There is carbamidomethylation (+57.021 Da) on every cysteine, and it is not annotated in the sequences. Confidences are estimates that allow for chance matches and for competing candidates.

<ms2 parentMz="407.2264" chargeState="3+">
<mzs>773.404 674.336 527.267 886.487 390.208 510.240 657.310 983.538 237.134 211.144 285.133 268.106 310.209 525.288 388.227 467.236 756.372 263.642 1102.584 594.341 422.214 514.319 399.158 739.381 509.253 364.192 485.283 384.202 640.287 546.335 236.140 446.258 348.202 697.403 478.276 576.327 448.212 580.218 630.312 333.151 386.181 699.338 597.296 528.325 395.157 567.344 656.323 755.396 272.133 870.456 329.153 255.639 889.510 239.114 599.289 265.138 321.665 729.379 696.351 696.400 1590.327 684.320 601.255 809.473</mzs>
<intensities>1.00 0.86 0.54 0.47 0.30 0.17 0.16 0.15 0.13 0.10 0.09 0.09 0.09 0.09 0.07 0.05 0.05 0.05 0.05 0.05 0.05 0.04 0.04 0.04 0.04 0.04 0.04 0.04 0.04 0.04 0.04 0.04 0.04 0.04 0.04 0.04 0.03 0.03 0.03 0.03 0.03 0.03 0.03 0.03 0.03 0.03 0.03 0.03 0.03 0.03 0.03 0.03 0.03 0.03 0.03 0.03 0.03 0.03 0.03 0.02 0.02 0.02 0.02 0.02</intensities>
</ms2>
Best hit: VHPLVFHTNR
Reliability: firm, 99%
Molecular formula: C56H86N18O13 | Calculated monoisotopic mass: 1218.6622 Da | Precursor mass error: -3.9 ppm | Intensity explained: 76% | Bonds covered: 6 of 9 | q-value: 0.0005 | Species: Mus musculus | Neutral mass: 1218.657 Da | Termini: one end was not made by the enzyme | Order not fixed by the main ion series: V1-H2, T8-R10
Peaks accounted for:
* 390.208 = y3 +TNR
* 527.267 = y4 +H
* 674.336 = y5 +F
* 773.404 = y6 +V
* 886.487 = y7 +L
* 983.538 = y8 +P
* 237.134 = b2 +VH
* 546.335 = b5 +PLV
* 272.133 = y2-NH3
* 509.253 = y4-H2O
* 510.240 = y4-NH3
* 656.323 = y5-H2O
* 657.310 = y5-NH3
* 755.396 = y6-H2O
* 756.372 = y6-NH3
* 1102.584 = y9-H2O
* 528.325 = b5-H2O
* 211.144 = internal PL
* 239.114 = internal HT
* 285.133 = internal FH
* 310.209 = internal PLV
* 348.202 = internal HPL
* 384.202 = internal VFH
* 386.181 = internal FHT
* 594.341 = internal PLVFH

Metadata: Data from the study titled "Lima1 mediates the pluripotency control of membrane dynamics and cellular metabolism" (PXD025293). The origin of the sample is Mus musculus. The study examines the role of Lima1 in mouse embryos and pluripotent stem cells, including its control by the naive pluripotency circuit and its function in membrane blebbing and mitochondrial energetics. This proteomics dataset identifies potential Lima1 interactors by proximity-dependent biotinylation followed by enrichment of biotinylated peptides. Sample conditions: treatment: proximity-dependent biotinylation of Lima1 interactors; extract: anti-biotin antibody enrichment of biotinylated peptides. Proteolysis was carried out with trypsin. The mass spectrometer used for acquisition was timsTOF Pro. The software merged each recognised isotope cluster into one peak at charge 1.